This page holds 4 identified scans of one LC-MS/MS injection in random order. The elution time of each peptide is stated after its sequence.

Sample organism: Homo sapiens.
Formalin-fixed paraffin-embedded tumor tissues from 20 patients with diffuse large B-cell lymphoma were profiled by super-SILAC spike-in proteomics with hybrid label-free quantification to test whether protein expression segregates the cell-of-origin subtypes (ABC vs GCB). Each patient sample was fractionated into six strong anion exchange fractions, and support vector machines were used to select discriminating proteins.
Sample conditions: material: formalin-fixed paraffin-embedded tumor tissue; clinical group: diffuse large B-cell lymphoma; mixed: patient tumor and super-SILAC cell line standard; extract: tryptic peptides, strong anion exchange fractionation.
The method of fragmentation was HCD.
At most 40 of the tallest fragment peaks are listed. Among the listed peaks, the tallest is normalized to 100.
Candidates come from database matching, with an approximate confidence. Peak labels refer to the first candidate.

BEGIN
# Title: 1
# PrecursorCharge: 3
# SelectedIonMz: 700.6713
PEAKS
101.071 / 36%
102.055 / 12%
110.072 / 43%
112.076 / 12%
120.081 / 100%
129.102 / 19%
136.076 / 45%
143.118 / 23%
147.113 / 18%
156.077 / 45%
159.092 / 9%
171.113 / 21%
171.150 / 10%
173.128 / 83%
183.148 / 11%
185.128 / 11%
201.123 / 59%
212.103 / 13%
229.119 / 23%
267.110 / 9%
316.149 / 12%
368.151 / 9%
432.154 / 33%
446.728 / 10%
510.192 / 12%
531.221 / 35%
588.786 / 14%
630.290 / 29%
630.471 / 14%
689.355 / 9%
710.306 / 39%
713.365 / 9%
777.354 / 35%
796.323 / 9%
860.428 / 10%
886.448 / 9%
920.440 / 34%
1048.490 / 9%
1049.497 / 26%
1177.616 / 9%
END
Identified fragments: 120.081 imm(F) | 173.128 a2 | 201.123 b2 | 156.077 y1 | 110.072 imm(H) | 710.306 b7 | 101.071 imm(Q) | 777.354 y6 | 531.221 y4 | 920.440 b9 | 432.154 y3 | 630.290 y5 | 229.119 int. LD | 588.786 b11++ | 316.149 b3 | 102.055 imm(E) | 860.428 y7-CH4SO | 1048.490 b10 | 267.110 y2-H2O
Candidate peptides: {"SLDADHAPLQQFFVVM[+15.9949]EH": "very strong, 99%"}
Elution time: 136.9 minutes

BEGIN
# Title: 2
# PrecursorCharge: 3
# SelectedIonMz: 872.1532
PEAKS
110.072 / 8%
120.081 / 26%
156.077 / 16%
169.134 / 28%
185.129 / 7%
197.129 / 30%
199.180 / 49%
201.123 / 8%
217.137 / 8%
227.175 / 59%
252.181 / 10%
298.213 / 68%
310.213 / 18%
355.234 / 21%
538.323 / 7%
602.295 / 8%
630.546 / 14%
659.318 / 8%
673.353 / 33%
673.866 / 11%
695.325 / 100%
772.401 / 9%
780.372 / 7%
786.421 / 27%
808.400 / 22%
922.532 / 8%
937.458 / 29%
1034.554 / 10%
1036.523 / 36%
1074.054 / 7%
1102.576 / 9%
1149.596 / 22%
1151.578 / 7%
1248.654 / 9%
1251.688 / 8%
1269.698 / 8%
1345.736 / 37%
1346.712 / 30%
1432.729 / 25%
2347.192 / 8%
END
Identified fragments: 695.325 y6 | 298.213 b3 | 227.175 b2 | 199.180 a2 | 1345.736 y12 | 1036.523 y9 | 197.129 int. PV | 937.458 y8 | 169.134 int. PV-CO | 120.081 imm(F) | 1149.596 y10 | 808.400 y7 | 355.234 int. IALG | 310.213 int. PVI | 156.077 y1 | 1102.576 y21++ | 1248.654 y11 | 1251.688 b13-H2O | 922.532 b10 | 1269.698 b13 | 602.295 int. PTGAQF | 201.123 int. LS | 110.072 imm(H) | 1074.054 y20++ | 538.323 int. PVIVE | 185.129 int. IA
Candidate peptides: {"IIALGPTGAQFLSPVIVEIPHFASH": "very strong, 99%"}
Elution time: 203.6 minutes

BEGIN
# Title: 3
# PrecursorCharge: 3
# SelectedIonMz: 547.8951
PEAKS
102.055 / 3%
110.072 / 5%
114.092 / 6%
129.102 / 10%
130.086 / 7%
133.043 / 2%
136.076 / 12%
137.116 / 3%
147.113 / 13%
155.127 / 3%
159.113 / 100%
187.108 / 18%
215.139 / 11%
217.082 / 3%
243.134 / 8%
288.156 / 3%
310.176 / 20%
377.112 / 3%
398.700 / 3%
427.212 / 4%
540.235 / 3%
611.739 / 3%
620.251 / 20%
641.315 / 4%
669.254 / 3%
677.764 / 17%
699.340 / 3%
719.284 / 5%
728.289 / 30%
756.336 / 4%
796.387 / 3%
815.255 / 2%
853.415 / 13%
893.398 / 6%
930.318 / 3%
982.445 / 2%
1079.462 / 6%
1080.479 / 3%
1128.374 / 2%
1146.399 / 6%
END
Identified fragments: 159.113 a2 | 728.289 y12++ | 310.176 y2 | 620.251 y10++ | 187.108 b2 | 677.764 y11++ | 147.113 y1 | 136.076 imm(Y) | 129.102 y1-H2O | 130.086 y1-NH3 | 1079.462 y9 | 893.398 y7 | 719.284 y12-H2O++ | 110.072 imm(H) | 641.315 y5 | 756.336 y6 | 102.055 imm(E) | 540.235 y9++ | 377.112 int. TN[+0.9840]C[+57.0215] | 611.739 y10-NH3++ | 288.156 b3 | 669.254 y11-NH3++ | 217.082 int. TN[+0.9840] | 133.043 imm(C(cam))
Candidate peptides: {"SVTN[+0.9840]C[+57.0215]GEHDTTEYK": "very strong, 99%"}
Elution time: 25.2 minutes

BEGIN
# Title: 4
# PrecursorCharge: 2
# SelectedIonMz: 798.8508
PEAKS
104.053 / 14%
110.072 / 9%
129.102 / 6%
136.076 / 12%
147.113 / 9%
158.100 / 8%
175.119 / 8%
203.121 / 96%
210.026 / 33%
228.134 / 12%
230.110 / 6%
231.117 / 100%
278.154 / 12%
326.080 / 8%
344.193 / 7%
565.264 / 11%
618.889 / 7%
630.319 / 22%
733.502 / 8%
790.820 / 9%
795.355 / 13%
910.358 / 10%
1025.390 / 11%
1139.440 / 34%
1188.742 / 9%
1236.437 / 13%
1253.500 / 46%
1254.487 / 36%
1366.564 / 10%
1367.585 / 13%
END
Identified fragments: 231.117 b2 | 203.121 a2 | 1253.500 y11 | 1139.440 y10 | 104.053 imm(M) | 795.355 y7 | 278.154 y2 | 228.134 int. IN | 565.264 y5 | 1025.390 y9 | 1366.564 y12 | 147.113 y1 | 344.193 b3 | 129.102 y1-H2O
Candidate peptides: {"MVINNDDTESAEMK": "very strong, 99%"}
Elution time: 55.7 minutes